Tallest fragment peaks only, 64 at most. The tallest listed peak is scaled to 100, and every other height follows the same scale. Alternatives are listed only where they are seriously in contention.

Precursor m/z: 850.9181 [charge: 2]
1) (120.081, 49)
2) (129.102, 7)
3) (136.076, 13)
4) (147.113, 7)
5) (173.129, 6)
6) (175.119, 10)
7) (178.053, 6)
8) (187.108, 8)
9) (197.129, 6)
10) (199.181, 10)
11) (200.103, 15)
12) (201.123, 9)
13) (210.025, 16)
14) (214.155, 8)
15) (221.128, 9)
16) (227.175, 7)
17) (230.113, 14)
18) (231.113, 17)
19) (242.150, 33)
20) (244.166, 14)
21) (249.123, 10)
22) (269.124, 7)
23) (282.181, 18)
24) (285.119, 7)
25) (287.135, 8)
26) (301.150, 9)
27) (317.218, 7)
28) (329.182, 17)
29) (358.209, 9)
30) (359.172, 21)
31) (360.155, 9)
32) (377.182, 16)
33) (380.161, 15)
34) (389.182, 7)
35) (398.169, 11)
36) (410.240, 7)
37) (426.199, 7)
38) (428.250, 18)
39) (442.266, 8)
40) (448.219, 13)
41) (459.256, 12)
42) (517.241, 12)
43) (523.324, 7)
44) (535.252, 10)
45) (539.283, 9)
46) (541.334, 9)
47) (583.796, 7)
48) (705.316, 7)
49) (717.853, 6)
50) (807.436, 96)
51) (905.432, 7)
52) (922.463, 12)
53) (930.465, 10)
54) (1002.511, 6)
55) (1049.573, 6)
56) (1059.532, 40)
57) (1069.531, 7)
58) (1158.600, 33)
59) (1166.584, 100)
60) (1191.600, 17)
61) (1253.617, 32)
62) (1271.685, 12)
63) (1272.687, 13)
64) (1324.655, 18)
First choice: FTQASPFDPTTSVFR, 99%
PTMs: none
Molecular formula: C78H113N19O24
Calculated monoisotopic mass: 1699.8206 Da
Backbone bonds with an ion: 8 of 14
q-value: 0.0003
From protein: Superoxide dismutase copper/zinc binding domain-containing protein (PLOB_00048854, A0ABN8Q0B9)
Location: 326-340
Order not fixed by the main ion series: F1-T2, P9-F14
Peak identities: Imm-F = 120.081 | y1 = 175.119 | internal QA = 200.103 | a2 = 221.128 | internal TQ = 230.113 | b2-18 = 231.113 | b2 = 249.123 | internal QAS-18 = 269.124 | internal QAS = 287.135 | internal TQA = 301.150 | b3-18 = 359.172 | b3-17 = 360.155 | b3 = 377.182 | b4 = 448.219 | b5-18 = 517.241 | b5 = 535.252 | y10^2 = 583.796 | y13-18^2 = 717.853 | y7 = 807.436 | y8-17 = 905.432 | y8 = 922.463 | y9 = 1069.531 | y10 = 1166.584 | y11 = 1253.617 | y12 = 1324.655
Likely interfering peptide: VSIQIVGDDLTVTNPK (2+, m/z 849.97): y1 = 147.113 | b2 = 187.108 | y2 = 244.166 | y3 = 358.209 | b4 = 428.250 | y4 = 459.256 | b5 = 541.334 | y9 = 1002.511 | y10 = 1059.532 | y11 = 1158.600 | y12 = 1271.685

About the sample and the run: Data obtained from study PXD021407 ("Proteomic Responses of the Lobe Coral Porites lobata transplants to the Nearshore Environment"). Sample organism: Porites lobata. Sample conditions: material: coral fragment; extract: host S9 post-mitochondrial protein fraction, tryptic digest. Digest: trypsin. Recorded with HCD fragmentation (instrument: Q Exactive).